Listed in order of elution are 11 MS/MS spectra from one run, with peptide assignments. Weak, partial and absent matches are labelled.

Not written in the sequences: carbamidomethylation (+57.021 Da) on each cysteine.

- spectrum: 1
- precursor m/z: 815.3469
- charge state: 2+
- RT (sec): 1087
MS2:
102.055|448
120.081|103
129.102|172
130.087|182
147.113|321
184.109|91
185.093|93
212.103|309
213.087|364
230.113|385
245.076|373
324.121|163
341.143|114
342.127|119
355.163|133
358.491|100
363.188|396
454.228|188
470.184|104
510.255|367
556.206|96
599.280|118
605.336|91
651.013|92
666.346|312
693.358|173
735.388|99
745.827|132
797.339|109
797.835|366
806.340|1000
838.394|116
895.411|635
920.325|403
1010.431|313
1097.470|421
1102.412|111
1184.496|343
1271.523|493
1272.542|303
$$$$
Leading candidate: QTESSSDGGDGVFSEK - secure
Order not fixed by the main ion series: Q1-T2, G9-D10, G11-V12, S14-E15
Fragment ions:
102.055: imm E
120.081: imm F
129.102: y1-H2O
130.087: y1-NH3
147.113: y1
212.103: b2-H2O
213.087: b2-NH3
230.113: b2
341.143: b3-H2O
342.127: b3-NH3
363.188: y3
510.255: y4
666.346: y6
806.340: precursor-H2O(2+)
838.394: y8
895.411: y9
1010.431: y10
1097.470: y11
1102.412: b12-H2O
1184.496: y12
1271.523: y13

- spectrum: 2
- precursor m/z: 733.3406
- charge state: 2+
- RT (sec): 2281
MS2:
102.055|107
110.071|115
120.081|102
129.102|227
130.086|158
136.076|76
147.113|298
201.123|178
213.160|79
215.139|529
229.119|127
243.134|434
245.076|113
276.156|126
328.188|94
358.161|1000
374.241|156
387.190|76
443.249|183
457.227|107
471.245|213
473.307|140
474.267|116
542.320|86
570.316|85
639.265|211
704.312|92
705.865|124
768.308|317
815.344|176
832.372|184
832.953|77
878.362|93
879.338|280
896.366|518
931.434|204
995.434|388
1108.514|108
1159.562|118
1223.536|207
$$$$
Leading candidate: LEDLVQESM(+15.99)EEK - secure
Order not fixed by the main ion series: L1-E2, S8-E10
Fragment ions:
102.055: imm E
129.102: y1-H2O
130.086: y1-NH3
147.113: y1
201.123: int. DL-CO
213.160: int. LV
215.139: a2
229.119: int. DL
243.134: b2
245.076: int. ED
276.156: y2
328.188: int. DLV
358.161: b3
387.190: y3-H2O
443.249: a4
457.227: int. EDLV
471.245: b4
542.320: a5
570.316: b5
639.265: y5
704.312: y6-CH4SO
768.308: y6
832.372: y7-CH4SO
878.362: y7-H2O
879.338: y7-NH3
896.366: y7
931.434: y8-CH4SO
995.434: y8
1108.514: y9
1223.536: y10

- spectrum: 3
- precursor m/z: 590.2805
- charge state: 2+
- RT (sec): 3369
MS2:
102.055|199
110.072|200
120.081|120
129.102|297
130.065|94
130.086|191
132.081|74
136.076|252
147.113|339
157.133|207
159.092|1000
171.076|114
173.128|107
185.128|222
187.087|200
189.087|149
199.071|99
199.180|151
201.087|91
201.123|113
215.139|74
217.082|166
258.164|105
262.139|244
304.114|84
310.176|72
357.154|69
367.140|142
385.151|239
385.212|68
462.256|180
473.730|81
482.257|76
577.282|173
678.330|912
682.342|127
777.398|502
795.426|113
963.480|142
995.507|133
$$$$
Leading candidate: ESWVTDSIDK - secure
Order not fixed by the main ion series: E1-S2, S7-I8
Fragment ions:
102.055: a1
129.102: y1-H2O
130.086: y1-NH3
147.113: y1
159.092: imm W
173.128: int. VT-CO
189.087: a2
199.071: b2-H2O
201.123: int. VT
217.082: b2
262.139: y2
304.114: int. TDS
385.151: b3-H2O
462.256: y4
473.730: y8-NH3(2+)
577.282: y5
678.330: y6
777.398: y7
963.480: y8

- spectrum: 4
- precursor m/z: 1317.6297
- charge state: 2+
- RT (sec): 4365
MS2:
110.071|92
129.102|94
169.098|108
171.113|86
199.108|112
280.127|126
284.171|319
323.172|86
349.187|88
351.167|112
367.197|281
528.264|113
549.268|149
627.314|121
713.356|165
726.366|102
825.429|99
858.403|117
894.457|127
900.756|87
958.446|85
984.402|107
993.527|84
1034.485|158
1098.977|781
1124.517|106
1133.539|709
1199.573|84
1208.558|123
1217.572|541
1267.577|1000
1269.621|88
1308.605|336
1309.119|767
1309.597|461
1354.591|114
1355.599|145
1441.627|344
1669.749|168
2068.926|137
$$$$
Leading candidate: EAPAPTPTSLEVSSPPDTTEEVDHK - probable
Order not fixed by the main ion series: E1-A2, P3-A4, P5-T6, P7-L10, E11-V12, P15-D17, T18-E20, E21-D23, H24-K25
Fragment ions:
110.071: imm H
129.102: y1-H2O
169.098: int. AP
171.113: int. PT-CO
199.108: int. PT
280.127: b3-H2O
284.171: y2
351.167: b4-H2O
367.197: int. PAPT
528.264: int. PTSLE
549.268: b6-H2O
627.314: y5
958.446: y8
1034.485: y19(2+)
1124.517: y21-H2O(2+)
1133.539: y21(2+)
1208.558: y23-H2O(2+)
1217.572: y23(2+)
1267.577: y11
1308.605: precursor-H2O(2+)
1309.119: precursor-NH3(2+)
1354.591: y12
1355.599: y12 M+1
1441.627: y13
1669.749: y15

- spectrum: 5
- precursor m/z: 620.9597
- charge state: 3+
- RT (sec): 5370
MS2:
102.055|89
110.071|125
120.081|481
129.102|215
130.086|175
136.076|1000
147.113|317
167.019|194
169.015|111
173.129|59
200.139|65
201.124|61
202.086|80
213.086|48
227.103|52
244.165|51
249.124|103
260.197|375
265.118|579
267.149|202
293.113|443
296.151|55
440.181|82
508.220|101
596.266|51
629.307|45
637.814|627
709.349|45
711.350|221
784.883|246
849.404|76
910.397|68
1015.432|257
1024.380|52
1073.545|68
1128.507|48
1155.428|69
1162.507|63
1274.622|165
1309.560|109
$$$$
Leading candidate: YEFFPEATRSEEDLK - probable
Order not fixed by the main ion series: P5-D13
Fragment ions:
102.055: imm E
120.081: imm F
129.102: y1-H2O
130.086: y1-NH3
136.076: imm Y
147.113: y1
227.103: int. PE
260.197: y2
265.118: a2
293.113: b2
440.181: b3
629.307: y11-NH3(2+)
637.814: y11(2+)
711.350: y12(2+)
784.883: y13(2+)
849.404: y14(2+)
1274.622: y11

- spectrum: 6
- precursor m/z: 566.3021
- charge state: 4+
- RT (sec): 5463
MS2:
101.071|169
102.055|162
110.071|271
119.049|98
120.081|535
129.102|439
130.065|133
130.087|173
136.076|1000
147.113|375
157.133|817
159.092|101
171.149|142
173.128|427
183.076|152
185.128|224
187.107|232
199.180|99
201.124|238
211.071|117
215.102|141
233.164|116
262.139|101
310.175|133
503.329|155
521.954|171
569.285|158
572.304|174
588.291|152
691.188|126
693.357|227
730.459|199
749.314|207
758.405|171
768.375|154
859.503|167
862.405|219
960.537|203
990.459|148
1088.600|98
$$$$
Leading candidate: ALDDSRFQIQQTENIIRSK - probable
Order not fixed by the main ion series: A1-L2, D3-Q10, N14-I15, I16-S18
Fragment ions:
101.071: imm Q
102.055: imm E
120.081: imm F
129.102: y1-H2O
130.087: y1-NH3
147.113: y1
157.133: a2
185.128: b2
503.329: y4
693.357: y17(3+)
730.459: y6
859.503: y7
960.537: y8
1088.600: y9

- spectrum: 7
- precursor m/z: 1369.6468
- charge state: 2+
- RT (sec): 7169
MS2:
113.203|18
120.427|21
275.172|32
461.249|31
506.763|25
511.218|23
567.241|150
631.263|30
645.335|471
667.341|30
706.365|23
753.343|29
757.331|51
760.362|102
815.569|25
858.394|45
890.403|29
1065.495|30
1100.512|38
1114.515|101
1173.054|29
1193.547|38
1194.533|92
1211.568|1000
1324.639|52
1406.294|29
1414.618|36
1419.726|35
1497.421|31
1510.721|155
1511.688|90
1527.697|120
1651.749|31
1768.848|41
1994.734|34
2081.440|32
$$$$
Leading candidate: VGAN(+0.98)GEVETLEQGELPPQEDPSWQK - probable
Order not fixed by the main ion series: V1-E8, L10-E11, G13-E14, P17-E19, P21-S22, Q24-K25
Fragment ions:
275.172: y2
461.249: y3
511.218: b6-H2O
567.241: int. PPQED
645.335: y5
757.331: b8
760.362: y6
858.394: b9
1100.512: b11
1114.515: y9
1193.547: y10-H2O
1194.533: y10-NH3
1211.568: y10
1324.639: y11
1414.618: b14
1510.721: y13
1527.697: b15

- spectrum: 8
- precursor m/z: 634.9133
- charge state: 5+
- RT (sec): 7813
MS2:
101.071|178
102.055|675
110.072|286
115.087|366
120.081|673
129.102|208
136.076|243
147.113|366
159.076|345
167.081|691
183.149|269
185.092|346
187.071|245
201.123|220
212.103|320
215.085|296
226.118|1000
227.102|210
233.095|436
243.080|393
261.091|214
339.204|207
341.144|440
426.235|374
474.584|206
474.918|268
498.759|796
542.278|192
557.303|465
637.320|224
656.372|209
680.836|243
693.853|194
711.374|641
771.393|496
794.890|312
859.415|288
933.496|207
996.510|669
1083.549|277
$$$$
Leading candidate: EMEPLGWIHTQPNESPQLSPQDVTTHAK - probable
Order not fixed by the main ion series: E1-M2, E3-S15, P16-L18, P20-Q21, T24-A27
Fragment ions:
101.071: imm Q
102.055: a1
110.072: imm H
129.102: y1-H2O
147.113: y1
167.081: int. SP-H2O
185.092: int. SP
201.123: y2-NH3
212.103: int. PN
226.118: int. QP
227.102: int. EP
233.095: a2
243.080: b2-H2O
261.091: b2
339.204: int. PQL
341.144: int. PNE
426.235: int. SPQL
474.584: y13(3+)
474.918: y13(3+) M+1
498.759: y9(2+)
542.278: y10(2+)
557.303: y5
656.372: y6
711.374: y13(2+)
771.393: y7
996.510: y9
1083.549: y10

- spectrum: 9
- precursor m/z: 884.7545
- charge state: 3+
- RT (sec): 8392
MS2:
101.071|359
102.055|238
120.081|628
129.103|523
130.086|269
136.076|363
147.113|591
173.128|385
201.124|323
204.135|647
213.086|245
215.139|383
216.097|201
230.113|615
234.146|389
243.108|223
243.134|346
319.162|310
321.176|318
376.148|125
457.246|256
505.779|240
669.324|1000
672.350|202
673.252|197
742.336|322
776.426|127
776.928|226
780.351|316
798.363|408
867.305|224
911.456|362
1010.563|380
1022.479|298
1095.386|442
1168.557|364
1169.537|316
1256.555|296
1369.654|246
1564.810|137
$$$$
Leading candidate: IEGGN(+0.98)GNVATQQNSLEQLEPDYFK - favoured; or IEGGNGN(+0.98)VATQQNSLEQLEPDYFK - outside chance
These differ only in where the modification sits.
Fragment ions, taking the likeliest candidate:
101.071: imm Q
102.055: imm E
120.081: imm F
129.103: y1-H2O
130.086: y1-NH3
136.076: imm Y
147.113: y1
173.128: int. SL-CO
201.124: int. SL
213.086: int. PD
215.139: a2
230.113: int. TQ
243.108: int. QN
243.134: b2
376.148: int. PDY
457.246: y3
669.324: y5
742.336: b8
780.351: y6-H2O
798.363: y6
911.456: y7
1022.479: y8-NH3
1168.557: y9

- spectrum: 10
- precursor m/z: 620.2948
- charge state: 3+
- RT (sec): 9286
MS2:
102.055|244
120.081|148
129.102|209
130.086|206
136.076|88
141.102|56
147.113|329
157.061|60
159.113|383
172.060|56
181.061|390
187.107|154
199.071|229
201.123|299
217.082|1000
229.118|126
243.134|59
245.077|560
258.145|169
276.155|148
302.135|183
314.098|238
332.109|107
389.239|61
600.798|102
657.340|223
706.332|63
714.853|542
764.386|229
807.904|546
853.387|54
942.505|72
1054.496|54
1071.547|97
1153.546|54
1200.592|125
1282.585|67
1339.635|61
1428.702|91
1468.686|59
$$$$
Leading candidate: DESVDLEEFRSYLEK - secure
Order not fixed by the main ion series: D1-E2, F9-Y12
Fragment ions:
102.055: imm E
120.081: imm F
129.102: y1-H2O
130.086: y1-NH3
136.076: imm Y
147.113: y1
159.113: int. SV-CO
187.107: int. SV
201.123: int. DL-CO
217.082: a2
229.118: int. DL
243.134: int. LE
245.077: b2
258.145: y2-H2O
276.155: y2
302.135: int. SVD
314.098: b3-H2O
332.109: b3
389.239: y3
600.798: y9(2+)
657.340: y10(2+)
714.853: y11(2+)
764.386: y12(2+)
807.904: y13(2+)
942.505: y7
1071.547: y8
1200.592: y9
1428.702: y11

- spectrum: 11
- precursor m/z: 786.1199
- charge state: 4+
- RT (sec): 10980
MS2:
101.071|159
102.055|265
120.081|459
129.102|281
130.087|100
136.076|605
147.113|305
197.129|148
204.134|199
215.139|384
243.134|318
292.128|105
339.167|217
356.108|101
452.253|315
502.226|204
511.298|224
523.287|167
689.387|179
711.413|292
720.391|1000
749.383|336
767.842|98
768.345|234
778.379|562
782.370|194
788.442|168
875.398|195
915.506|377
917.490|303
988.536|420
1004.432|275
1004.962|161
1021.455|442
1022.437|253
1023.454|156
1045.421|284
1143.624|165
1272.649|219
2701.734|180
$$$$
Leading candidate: QANRMSFGEIEEDAYQEDLGFSLGHLGK - probable
Order not fixed by the main ion series: Q1-E9, I10-Q16, D18-L19, G20-F21, S22-L23, G24-L26
Fragment ions:
101.071: a1
102.055: imm E
120.081: imm F
129.102: y1-H2O
130.087: y1-NH3
136.076: imm Y
147.113: y1
204.134: y2
292.128: int. SFG
502.226: b9-H2O(2+)
511.298: y5
711.413: y7
915.506: y9
1004.432: b9-NH3
1021.455: b9
1143.624: y11
1272.649: y12

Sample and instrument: Source species: Homo sapiens. The sample: method: Q Exactive, LC-MS/MS. The peptides come from proteins digested with trypsin. Which fragmentation method? HCD.